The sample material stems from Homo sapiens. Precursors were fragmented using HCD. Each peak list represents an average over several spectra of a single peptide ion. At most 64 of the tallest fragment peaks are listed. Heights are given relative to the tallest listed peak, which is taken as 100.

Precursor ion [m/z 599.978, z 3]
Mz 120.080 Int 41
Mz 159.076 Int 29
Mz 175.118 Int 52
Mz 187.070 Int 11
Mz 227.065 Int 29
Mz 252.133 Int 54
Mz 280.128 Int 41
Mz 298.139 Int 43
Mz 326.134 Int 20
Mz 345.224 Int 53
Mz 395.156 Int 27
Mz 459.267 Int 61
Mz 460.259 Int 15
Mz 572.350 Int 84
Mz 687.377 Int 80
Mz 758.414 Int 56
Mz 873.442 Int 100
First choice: EQNLRQGVDADINGLR
Probability correct: 90%
Modifications: none
Backbone bonds with an ion: 7 of 15
Order taken from the database: E1-V8, G14-L15
Peak annotations:
Mz 120.080 Int 41 <unassigned>
Mz 159.076 Int 29 <internal-DA-CO>
Mz 175.118 Int 52 <y1>
Mz 187.070 Int 11 <internal-DA>
Mz 227.065 Int 29 <unassigned>
Mz 252.133 Int 54 <unassigned>
Mz 280.128 Int 41 <unassigned>
Mz 298.139 Int 43 <unassigned>
Mz 326.134 Int 20 <unassigned>
Mz 345.224 Int 53 <y3>
Mz 395.156 Int 27 <unassigned>
Mz 459.267 Int 61 <y4>
Mz 460.259 Int 15 <unassigned>
Mz 572.350 Int 84 <y5>
Mz 687.377 Int 80 <y6>
Mz 758.414 Int 56 <y7>
Mz 873.442 Int 100 <y8>